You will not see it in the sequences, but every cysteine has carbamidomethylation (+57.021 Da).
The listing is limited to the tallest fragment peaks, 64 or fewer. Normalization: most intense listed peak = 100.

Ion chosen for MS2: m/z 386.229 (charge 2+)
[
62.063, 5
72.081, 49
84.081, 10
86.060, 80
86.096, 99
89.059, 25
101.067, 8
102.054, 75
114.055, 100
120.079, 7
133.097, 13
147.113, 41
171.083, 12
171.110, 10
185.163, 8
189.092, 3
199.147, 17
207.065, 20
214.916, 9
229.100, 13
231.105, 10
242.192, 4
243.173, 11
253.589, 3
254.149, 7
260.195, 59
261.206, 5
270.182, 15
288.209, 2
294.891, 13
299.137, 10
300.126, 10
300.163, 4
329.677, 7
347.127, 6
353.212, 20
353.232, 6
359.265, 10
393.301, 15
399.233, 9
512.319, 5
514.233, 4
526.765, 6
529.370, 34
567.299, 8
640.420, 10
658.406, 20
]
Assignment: (ac)-AEGIVLK (about even); (ac)-AEGLVLK (about even)
Precursor neutral mass: 770.443 Da
What each peak is (first sequence):
114.055,b1
86.096,Imm-L/I
86.060,a1
102.054,Imm-E
260.195,y2
72.081,Imm-V
147.113,y1
529.370,y5
658.406,y6
270.182,internal GIV
243.173,y2-NH3
84.081,Imm-K-NH3
359.265,y3

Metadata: The material is from Brassica oleracea var. italica. Sample conditions: material: seedlings. Proteolysis was carried out with trypsin. Peptides were fragmented with HCD and the spectra were recorded on 6550 iFunnel Q-TOF LC/MS.